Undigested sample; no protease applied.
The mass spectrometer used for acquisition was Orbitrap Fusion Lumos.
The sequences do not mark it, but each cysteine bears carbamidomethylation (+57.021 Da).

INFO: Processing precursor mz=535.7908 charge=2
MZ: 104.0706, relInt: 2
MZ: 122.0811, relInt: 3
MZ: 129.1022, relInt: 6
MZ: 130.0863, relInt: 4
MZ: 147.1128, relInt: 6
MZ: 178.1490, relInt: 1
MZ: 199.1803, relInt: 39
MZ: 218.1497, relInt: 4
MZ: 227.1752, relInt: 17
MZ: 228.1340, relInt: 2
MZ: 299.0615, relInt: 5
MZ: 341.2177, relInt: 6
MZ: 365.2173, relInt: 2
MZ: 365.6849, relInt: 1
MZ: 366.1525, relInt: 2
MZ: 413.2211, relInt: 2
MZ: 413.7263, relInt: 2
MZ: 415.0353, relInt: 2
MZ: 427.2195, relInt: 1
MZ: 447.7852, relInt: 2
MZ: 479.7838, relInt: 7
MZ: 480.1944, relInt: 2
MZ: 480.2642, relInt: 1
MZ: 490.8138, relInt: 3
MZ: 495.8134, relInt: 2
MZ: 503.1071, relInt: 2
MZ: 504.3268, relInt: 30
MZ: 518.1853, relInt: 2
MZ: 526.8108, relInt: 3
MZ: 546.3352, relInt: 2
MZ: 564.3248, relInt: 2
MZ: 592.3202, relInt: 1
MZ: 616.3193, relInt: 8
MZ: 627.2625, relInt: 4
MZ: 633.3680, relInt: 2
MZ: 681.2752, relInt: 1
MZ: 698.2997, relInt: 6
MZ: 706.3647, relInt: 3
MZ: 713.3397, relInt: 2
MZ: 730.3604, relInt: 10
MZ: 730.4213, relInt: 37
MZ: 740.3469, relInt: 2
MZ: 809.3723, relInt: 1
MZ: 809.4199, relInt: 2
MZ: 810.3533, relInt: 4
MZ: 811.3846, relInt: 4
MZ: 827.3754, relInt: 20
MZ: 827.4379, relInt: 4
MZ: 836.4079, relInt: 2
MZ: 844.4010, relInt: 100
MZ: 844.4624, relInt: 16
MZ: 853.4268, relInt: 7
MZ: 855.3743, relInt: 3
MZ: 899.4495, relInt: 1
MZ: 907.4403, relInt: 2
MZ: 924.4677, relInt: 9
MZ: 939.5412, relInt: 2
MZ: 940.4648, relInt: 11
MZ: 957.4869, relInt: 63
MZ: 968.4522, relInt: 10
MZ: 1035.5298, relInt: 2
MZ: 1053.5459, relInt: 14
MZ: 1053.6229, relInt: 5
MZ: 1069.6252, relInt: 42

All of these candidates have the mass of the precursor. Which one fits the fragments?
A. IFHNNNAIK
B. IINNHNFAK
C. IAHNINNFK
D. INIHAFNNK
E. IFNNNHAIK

B = IINNHNFAK.

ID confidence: 0.99
Marked peaks:
- y1-18, 129.1022
- y1-17, 130.0863
- y1, 147.1128
- a2, 199.1803
- y2, 218.1497
- b2, 227.1752
- IN internal, 228.1340
- b3, 341.2177
- y3, 365.2173
- y6^2, 365.6849
- NNH internal, 366.1525
- b7^2, 427.2195
- NNHN internal, 480.1944
- a5, 564.3248
- b5, 592.3202
- y5, 616.3193
- b6, 706.3647
- y6-17, 713.3397
- y6, 730.3604
- y7-17, 827.3754
- b7-17, 836.4079
- y7, 844.4010
- b7, 853.4268
- b8-17, 907.4403
- b8, 924.4677
- y8-17, 940.4648
- y8, 957.4869